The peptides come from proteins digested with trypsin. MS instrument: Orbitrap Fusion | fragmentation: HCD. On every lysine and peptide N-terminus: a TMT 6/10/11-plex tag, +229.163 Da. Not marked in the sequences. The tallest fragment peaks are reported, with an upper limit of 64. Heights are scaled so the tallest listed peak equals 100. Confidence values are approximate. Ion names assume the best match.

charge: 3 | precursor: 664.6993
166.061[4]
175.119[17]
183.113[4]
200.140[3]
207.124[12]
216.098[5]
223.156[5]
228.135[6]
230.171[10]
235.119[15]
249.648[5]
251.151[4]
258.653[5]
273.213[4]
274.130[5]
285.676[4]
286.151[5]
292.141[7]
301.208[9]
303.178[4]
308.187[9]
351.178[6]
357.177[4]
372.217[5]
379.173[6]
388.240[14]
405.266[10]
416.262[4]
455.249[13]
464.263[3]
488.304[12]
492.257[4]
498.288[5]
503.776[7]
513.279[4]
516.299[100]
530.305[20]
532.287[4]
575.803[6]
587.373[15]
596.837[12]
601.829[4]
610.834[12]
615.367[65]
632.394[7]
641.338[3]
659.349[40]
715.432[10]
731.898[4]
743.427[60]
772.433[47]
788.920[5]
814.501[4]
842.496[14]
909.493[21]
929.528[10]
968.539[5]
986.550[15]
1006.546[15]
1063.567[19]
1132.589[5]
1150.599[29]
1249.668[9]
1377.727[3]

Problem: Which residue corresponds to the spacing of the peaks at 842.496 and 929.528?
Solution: Gap 87.032: serine (S), residue mass 87.032.

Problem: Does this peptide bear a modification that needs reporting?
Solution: No, none.

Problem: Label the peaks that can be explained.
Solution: y1 +R at 175.119 | y2 +Q at 303.178 | y3 +L at 416.262 | y4 +N at 530.305 | y5 +E at 659.349 | y6 +I at 772.433 | y7 +H at 909.493 | y7 2+ at 455.249 | y8 +P at 1006.546 | y8 2+ at 503.776 | y9 +G at 1063.567 | y9 2+ at 532.287 | y10 +S at 1150.599 | y10 2+ at 575.803 | y11 +V at 1249.668 | y12 +Q at 1377.727 | b1 +A at 301.208 | b2 +S at 388.240 | b3 +Q at 516.299 | b4 +V at 615.367 | b5 +Q at 743.427 | b6 +V at 842.496 | b7 +S at 929.528 | b8 +G at 986.550 | b10 2+ +PH at 610.834 | b12 2+ +IE at 731.898 | b13 2+ +N at 788.920 | y2-NH3 at 286.151 | y4-NH3 at 513.279 | y5-H2O at 641.338 | y10-H2O at 1132.589 | b3-H2O at 498.288 | b8-H2O at 968.539 | b10-H2O 2+ at 601.829 | a1 at 273.213 | a3 at 488.304 | a4 at 587.373 | a5 at 715.432 | a6 at 814.501 | int QV-CO at 200.140 | int PH-CO at 207.124 | int SQ at 216.098 | int HI-CO at 223.156 | int QV at 228.135 | int PH at 235.119 | int HI at 251.151 | int GPH at 292.141 | int IEN at 357.177 | int SGPH at 379.173 | whole tag at 230.171

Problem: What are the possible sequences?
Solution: ASQVQVSGPHIENLQR
Confidence: 0.99
Close rivals: n/a